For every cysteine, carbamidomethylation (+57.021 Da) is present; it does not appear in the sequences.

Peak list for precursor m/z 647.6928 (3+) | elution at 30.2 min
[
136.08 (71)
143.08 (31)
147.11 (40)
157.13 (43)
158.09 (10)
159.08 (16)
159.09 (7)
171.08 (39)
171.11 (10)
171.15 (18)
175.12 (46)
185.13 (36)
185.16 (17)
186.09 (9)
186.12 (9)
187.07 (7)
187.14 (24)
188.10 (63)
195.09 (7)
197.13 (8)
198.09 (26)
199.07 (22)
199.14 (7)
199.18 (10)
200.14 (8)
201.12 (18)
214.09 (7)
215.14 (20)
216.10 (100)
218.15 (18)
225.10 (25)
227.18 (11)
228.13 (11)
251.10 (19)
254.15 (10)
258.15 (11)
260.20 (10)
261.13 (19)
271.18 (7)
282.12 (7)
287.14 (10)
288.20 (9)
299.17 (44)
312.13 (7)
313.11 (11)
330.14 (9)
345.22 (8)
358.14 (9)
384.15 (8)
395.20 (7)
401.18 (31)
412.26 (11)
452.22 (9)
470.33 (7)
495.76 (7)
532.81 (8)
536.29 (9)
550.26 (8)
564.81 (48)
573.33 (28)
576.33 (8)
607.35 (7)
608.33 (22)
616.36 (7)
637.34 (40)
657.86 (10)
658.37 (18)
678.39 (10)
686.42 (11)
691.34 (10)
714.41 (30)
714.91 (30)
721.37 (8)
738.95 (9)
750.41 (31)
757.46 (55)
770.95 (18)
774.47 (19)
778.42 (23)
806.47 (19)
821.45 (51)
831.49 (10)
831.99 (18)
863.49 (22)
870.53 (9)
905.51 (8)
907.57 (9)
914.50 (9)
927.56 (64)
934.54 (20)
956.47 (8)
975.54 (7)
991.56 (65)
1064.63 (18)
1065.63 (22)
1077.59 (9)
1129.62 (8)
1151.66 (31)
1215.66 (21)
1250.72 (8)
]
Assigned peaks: 175.12 is y1 +R, 288.20 is y2 +L, 536.29 is y4 +TM[Oxidation], 637.34 is y5 +T, 750.41 is y6 +I, 934.54 is y8 +IA, 991.56 is y9 +G, 564.81 is y10²⁺ +H, 1215.66 is y11 +S, 608.33 is y11²⁺, 657.86 is y12²⁺ +V, 714.41 is y13²⁺ +L, 770.95 is y14²⁺ +L, 806.47 is y15²⁺ +A, 863.49 is y16²⁺ +N, 216.10 is b2 +NT, 330.14 is b3 +N, 401.18 is b4 +A, 158.09 is y1-NH3, 271.18 is y2-NH3, 573.33 is y5-CH4SO, 686.42 is y6-CH4SO, 757.46 is y7-CH4SO, 927.56 is y9-CH4SO, 1064.63 is y10-CH4SO, 532.81 is y10-CH4SO²⁺, 1151.66 is y11-CH4SO, 576.33 is y11-CH4SO²⁺, 1250.72 is y12-CH4SO, 738.95 is y14-CH4SO²⁺, 774.47 is y15-CH4SO²⁺, 831.49 is y16-CH4SO²⁺, 198.09 is b2-H2O, 199.07 is b2-NH3, 312.13 is b3-H2O, 313.11 is b3-NH3, 384.15 is b4-NH3, 188.10 is a2, 282.12 is SHG internal, 287.14 is TNA internal, 299.17 is NAL internal, 395.20 is SHGI internal, 412.26 is NALL internal, 714.91 is y13²⁺ iso1, 831.99 is y16-CH4SO²⁺ iso1, 1065.63 is y10-CH4SO iso1
Shortlist:
- NTNALLVSHGIAITTM[Oxidation]LR (0.99)
Mods: oxidation on M16
Molecular formula: C83H145N25O26S
Theoretical neutral mass: 1940.0513 Da
Matched intensity: 57%
Backbone bonds with an ion: 14 of 17
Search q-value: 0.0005
Source protein: phosphoglycerate mutase (2,3-diphosphoglycerate-dependent) (COPRO5265_1323, B5YA27)
Protein's organism: Coprothermobacter proteolyticus

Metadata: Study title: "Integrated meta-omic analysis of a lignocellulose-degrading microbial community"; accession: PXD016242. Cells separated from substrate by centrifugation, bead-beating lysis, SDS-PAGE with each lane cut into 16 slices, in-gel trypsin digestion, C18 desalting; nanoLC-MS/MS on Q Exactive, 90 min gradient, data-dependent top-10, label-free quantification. Recorded for this sample: organism: SEM1b microbial consortium (Ruminiclostridium thermocellum, Coprothermobacter proteolyticus, Methanothermobacter thermautotrophicus and others); material: cells from culture; medium: spruce cellulose medium; time: 13 h. Proteins were subjected to digestion with trypsin. Precursors were fragmented using HCD; instrument: Q Exactive.